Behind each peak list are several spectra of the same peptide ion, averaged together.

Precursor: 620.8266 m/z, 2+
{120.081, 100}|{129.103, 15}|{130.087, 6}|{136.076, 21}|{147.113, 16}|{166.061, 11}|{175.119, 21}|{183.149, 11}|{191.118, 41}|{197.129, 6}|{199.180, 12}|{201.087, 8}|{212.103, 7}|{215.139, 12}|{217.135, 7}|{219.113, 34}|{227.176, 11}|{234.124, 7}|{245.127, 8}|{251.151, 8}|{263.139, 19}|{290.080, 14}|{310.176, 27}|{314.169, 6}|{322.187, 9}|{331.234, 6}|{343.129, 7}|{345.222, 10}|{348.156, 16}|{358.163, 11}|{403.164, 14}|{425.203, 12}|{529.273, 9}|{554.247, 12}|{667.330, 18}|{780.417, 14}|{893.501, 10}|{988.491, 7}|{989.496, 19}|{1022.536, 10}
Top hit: FAELLLEDYK (very strong)
Chemical formula: C59H89N11O18 | Explained intensity: 65% | Bond coverage: 8 of 9
Assigned peaks: 147.113 y1, 310.176 y2, 425.203 y3, 554.247 y4, 667.330 y5, 780.417 y6, 893.501 y7, 1022.536 y8, 219.113 b2, 348.156 b3, 129.103 y1-H2O, 130.087 y1-NH3, 191.118 a2, 199.180 internal-LL-CO, 201.087 internal-AE, 227.176 internal-LL, 314.169 internal-AEL, 358.163 internal-LED, 120.081 imm. F, 136.076 imm. Y

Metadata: The sample was obtained from Escherichia coli. Ion dissociation was performed by HCD.